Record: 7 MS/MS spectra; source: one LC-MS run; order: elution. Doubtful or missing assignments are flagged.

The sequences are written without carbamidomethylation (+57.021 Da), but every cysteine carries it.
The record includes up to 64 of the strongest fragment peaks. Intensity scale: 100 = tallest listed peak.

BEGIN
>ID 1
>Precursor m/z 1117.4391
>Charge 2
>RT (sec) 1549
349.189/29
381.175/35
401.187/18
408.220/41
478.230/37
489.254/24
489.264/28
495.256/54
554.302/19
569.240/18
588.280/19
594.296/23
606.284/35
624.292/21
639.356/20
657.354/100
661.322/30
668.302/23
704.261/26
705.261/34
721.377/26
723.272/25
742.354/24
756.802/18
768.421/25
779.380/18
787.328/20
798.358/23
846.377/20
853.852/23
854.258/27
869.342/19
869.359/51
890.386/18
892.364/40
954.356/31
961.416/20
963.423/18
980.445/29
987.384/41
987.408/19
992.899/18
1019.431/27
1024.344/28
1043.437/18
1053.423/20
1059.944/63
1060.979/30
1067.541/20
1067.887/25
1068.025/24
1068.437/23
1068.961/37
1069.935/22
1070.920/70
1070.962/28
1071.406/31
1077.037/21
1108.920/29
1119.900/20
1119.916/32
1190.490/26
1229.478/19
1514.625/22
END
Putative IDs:
#1 ESIS(+79.97)PQPADSACSS(+79.97)PAPSTGK (about even)
#2 ES(+79.97)ISPQPADSACSS(+79.97)PAPSTGK (less likely)
#3 ESIS(+79.97)PQPADSACS(+79.97)SPAPSTGK (less likely)
Same sequence; the site is what is uncertain.
Observed mass: 2232.864 Da
Peak assignments (best match): 489.264 [y5]; 657.354 [y7]; 1071.406 [y10]; 1229.478 [y12]; 756.802 [y15 2+]; 869.359 [y17 2+]; 624.292 [b6-H3PO4]; 704.261 [b6-H2O]; 987.384 [b9-H2O]; 1068.437 [precursor-H3PO4 2+]; 1108.920 [precursor-NH3 2+]

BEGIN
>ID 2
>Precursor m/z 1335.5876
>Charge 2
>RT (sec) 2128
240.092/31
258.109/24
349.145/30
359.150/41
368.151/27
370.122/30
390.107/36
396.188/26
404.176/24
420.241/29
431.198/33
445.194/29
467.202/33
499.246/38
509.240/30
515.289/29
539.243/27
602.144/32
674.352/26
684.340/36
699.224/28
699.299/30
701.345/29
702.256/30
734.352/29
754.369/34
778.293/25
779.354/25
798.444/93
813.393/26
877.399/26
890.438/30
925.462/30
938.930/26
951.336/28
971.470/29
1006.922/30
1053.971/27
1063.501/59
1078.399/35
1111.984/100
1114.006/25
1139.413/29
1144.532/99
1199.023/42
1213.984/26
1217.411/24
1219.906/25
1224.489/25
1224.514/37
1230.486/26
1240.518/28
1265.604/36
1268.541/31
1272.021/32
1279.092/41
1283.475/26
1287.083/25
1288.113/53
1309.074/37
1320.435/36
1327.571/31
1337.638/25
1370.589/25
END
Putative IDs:
#1 SSTATPGVTSGPSASGT(+79.97)PPSEGGGGSFPR (less likely)
#2 SSTATPGVTSGPSAS(+79.97)GTPPSEGGGGSFPR (less likely)
Same sequence; the site is what is uncertain.
Observed mass: 2669.161 Da
Peak assignments (best match): 734.352 [y8]; 1144.532 [y12]; 1111.984 [y24 2+]; 701.345 [b8]; 258.109 [b3-H2O]

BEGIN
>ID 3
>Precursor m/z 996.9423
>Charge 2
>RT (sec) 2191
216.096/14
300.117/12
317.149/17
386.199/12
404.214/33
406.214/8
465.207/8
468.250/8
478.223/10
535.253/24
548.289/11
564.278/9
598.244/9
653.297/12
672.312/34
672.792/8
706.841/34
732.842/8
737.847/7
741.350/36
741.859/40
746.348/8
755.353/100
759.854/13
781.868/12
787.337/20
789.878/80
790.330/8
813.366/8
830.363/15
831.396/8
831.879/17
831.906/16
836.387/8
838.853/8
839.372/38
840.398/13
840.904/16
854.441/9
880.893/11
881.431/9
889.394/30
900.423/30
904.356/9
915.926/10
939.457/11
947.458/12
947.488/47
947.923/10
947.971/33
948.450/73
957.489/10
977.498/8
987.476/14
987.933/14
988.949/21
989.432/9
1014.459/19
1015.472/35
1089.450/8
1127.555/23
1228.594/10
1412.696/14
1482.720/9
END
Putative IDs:
#1 SQTPS(+79.97)PSTLNIDHMEQK (almost certain)
PTMs: phosphorylation on S5 | Precursor mass error: +2.0 ppm | Observed mass: 1991.870 Da
Peak assignments: 404.214 [y3]; 535.253 [y4]; 672.312 [y5]; 787.337 [y6]; 900.423 [y7]; 1014.459 [y8]; 1127.555 [y9]; 564.278 [y9 2+]; 1228.594 [y10]; 1412.696 [y12]; 706.841 [y12 2+]; 790.330 [y13 2+]; 889.394 [y15 2+]; 216.096 [b2]; 317.149 [b3]; 386.199 [y3-H2O]; 741.350 [y13-H3PO4 2+]; 789.878 [y14-H3PO4 2+]; 830.363 [y14-NH3 2+]; 840.398 [y15-H3PO4 2+]; 880.893 [y15-NH3 2+]; 300.117 [b3-NH3]; 881.431 [b9-H3PO4]; 746.348 [b14-H3PO4 2+]; 987.933 [precursor-H2O 2+]; 741.859 [y13-H3PO4 2+ iso1]; 840.904 [y15-H3PO4 2+ iso1]

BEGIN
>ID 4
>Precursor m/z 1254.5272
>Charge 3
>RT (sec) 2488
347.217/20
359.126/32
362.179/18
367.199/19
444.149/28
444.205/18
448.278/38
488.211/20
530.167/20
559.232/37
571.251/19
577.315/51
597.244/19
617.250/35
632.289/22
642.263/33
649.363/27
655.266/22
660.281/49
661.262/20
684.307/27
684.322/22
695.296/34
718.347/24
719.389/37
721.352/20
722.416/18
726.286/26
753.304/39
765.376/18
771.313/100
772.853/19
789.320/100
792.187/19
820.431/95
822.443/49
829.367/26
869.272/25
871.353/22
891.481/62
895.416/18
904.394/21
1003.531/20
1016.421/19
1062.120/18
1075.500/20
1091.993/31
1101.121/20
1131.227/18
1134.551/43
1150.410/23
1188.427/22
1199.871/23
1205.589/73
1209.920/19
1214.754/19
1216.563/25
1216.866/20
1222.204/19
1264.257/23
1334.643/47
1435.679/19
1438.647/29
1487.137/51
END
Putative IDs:
#1 SLQDDTEPENGS(+79.97)DISSAENEQTEADQATAAETLSK (about even)
#2 SLQDDTEPENGSDIS(+79.97)SAENEQTEADQATAAETLSK (less likely)
#3 SLQDDTEPENGSDISS(+79.97)AENEQTEADQATAAETLSK (less likely)
Same sequence; the site is what is uncertain.
Observed mass: 3760.560 Da
Peak assignments (best match): 448.278 [y4]; 577.315 [y5]; 719.389 [y7]; 820.431 [y8]; 891.481 [y9]; 1134.551 [y11]; 1205.589 [y12]; 1334.643 [y13]; 1435.679 [y14]; 718.347 [y14 2+]; 1487.137 [y28 2+]; 444.205 [b4]; 559.232 [b5]; 660.281 [b6]; 789.320 [b7]; 895.416 [y17-NH3 2+]; 642.263 [b6-H2O]; 771.313 [b7-H2O]; 632.289 [a6]

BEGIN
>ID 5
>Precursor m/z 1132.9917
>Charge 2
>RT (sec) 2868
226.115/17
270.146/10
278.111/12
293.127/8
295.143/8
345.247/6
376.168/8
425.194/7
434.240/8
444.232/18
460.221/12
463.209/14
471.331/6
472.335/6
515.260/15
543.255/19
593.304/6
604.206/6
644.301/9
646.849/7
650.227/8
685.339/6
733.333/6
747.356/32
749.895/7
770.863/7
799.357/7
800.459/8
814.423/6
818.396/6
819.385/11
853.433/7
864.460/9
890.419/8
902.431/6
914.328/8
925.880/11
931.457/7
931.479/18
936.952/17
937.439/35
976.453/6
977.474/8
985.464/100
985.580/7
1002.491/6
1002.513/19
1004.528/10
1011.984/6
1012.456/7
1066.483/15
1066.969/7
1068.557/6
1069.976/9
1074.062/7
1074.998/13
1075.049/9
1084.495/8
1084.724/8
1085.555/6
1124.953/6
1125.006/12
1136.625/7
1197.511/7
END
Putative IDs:
#1 QS(+79.97)PPPATGNMSDALANAVCQR (highly likely)
PTMs: phosphorylation on S2 | Precursor mass error: -1.2 ppm | Observed mass: 2263.969 Da
Peak assignments: 463.209 [y3]; 747.356 [y6]; 818.396 [y7]; 931.479 [y8]; 1002.513 [y9]; 985.464 [y19 2+]; 976.453 [y19-H2O 2+]; 295.143 [b3-H3PO4]; 270.146 [internal-PAT]

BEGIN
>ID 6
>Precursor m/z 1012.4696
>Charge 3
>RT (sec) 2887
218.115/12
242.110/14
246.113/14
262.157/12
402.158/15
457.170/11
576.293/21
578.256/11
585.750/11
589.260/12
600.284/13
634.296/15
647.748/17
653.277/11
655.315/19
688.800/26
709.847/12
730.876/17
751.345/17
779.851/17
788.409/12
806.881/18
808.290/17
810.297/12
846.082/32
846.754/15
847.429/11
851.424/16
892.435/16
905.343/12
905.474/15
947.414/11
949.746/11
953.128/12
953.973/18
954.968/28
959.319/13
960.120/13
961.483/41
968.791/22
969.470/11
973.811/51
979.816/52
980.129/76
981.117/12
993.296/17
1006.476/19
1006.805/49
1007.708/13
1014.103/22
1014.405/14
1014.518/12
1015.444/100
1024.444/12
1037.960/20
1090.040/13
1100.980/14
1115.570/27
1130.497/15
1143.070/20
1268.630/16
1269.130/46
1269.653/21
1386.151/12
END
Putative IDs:
#1 TGSSS(+79.97)PPGGPPKPGSQLDSM(+15.99)LGSLQSDLNK (about even)
#2 TGSS(+79.97)SPPGGPPKPGSQLDSM(+15.99)LGSLQSDLNK (less likely)
#3 T(+79.97)GSSSPPGGPPKPGSQLDSM(+15.99)LGSLQSDLNK (less likely)
#4 TGS(+79.97)SSPPGGPPKPGSQLDSM(+15.99)LGSLQSDLNK (less likely)
Same sequence; the site is what is uncertain.
Observed mass: 3034.387 Da
Peak assignments (best match): 576.293 [y5]; 961.483 [y9]; 1143.070 [y22 2+]; 1268.630 [y25 2+]; 246.113 [b3]; 808.290 [b9]; 905.343 [b10]; 1130.497 [b12]; 806.881 [b17 2+]; 1037.960 [b21 2+]; 402.158 [b5-H3PO4]; 653.277 [b8-H3PO4]; 1100.980 [b23-H2O 2+]; 218.115 [a3]; 979.816 [precursor-H3PO4 3+]; 1006.476 [precursor-H2O 3+]; 1006.805 [precursor-NH3 3+]; 1269.130 [y25 2+ iso1]

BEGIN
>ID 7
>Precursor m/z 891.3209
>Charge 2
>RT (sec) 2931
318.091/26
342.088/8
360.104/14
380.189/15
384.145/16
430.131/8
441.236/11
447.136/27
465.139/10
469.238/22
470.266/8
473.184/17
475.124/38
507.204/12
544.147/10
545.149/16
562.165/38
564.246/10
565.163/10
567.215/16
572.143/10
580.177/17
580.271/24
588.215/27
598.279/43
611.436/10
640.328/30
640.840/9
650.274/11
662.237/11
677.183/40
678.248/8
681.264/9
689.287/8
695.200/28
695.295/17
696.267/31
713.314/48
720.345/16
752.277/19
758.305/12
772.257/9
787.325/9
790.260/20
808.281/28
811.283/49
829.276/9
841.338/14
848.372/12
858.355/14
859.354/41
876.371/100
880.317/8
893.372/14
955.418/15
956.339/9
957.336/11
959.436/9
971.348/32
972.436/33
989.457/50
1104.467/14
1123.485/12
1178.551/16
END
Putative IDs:
#1 TLS(+79.97)NAEDYLDDEDSD (more likely than not)
#2 T(+79.97)LSNAEDYLDDEDSD (less likely)
Same sequence; the site is what is uncertain.
Observed mass: 1780.627 Da
Peak assignments (best match): 465.139 [y4]; 580.177 [y5]; 695.200 [y6]; 808.281 [y7]; 971.348 [y8]; 567.215 [b5]; 696.267 [b6]; 811.283 [b7]; 318.091 [y3-H2O]; 447.136 [y4-H2O]; 562.165 [y5-H2O]; 677.183 [y6-H2O]; 790.260 [y7-H2O]; 469.238 [b5-H3PO4]; 598.279 [b6-H3PO4]; 678.248 [b6-H2O]; 713.314 [b7-H3PO4]; 876.371 [b8-H3PO4]; 956.339 [b8-H2O]; 957.336 [b8-NH3]; 989.457 [b9-H3PO4]; 1104.467 [b10-H3PO4]; 360.104 [internal-DDE]; 473.184 [internal-LDDE]; 507.204 [internal-DYLD]

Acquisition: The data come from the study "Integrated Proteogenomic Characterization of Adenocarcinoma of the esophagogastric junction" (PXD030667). organism=Homo sapiens. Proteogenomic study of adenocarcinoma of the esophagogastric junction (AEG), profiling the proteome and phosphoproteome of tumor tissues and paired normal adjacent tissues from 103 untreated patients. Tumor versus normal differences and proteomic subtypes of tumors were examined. Enzymatic digestion was performed using trypsin. The measurements were made on autoflex.